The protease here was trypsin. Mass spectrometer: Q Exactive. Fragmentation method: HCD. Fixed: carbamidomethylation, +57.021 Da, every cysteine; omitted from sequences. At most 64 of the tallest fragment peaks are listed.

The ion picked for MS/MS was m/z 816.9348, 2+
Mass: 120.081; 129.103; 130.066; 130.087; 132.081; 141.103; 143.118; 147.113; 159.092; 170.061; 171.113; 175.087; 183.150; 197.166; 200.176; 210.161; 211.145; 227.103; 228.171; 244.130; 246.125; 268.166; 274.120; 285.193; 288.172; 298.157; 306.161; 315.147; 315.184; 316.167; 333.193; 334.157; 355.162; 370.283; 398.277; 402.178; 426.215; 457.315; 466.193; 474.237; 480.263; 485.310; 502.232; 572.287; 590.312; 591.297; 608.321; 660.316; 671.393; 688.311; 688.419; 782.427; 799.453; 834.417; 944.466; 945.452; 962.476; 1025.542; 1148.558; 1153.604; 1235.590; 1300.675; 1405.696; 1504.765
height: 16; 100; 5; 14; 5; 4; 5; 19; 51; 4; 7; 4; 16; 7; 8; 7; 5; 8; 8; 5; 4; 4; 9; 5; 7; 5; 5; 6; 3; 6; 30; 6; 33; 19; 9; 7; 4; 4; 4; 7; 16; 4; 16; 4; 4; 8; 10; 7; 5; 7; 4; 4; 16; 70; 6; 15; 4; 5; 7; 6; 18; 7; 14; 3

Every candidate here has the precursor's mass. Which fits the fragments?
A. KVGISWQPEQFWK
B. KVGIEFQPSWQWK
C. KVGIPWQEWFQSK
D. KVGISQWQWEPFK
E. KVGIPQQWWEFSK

A = KVGISWQPEQFWK.

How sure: confident, 99%
Assigned peaks: y1-H2O (129.103); y6 (834.417); imm. W (159.092); internal QPE (355.162); y2 (333.193); a4 (370.283); y1 (147.113); y9 (1235.590); imm. F (120.081); b7 (799.453); y3 (480.263); internal PEQF (502.232); y7-NH3 (945.452); y11 (1405.696); y1-NH3 (130.087); y4 (608.321); b4 (398.277); internal SW (274.120); a2 (200.176); internal PE (227.103); y4-NH3 (591.297); b2 (228.171); y8 (1148.558); internal PEQFW (688.311); b11 (1300.675); internal GI (171.113); b2-H2O (210.161); internal SWQ (402.178); b10 (1153.604); y2-NH3 (316.167); y7-H2O (944.466); internal FW (334.157); internal WQ (315.147); b3 (285.193); b9 (1025.542); b6 (671.393); internal FW-CO (306.161); internal GI-CO (143.118); b2-NH3 (211.145); internal SW-CO (246.125); y7 (962.476); y4-H2O (590.312); b7-NH3 (782.427); a5 (457.315); b5 (485.310); b3-NH3 (268.166); y12 (1504.765); y2-H2O (315.184)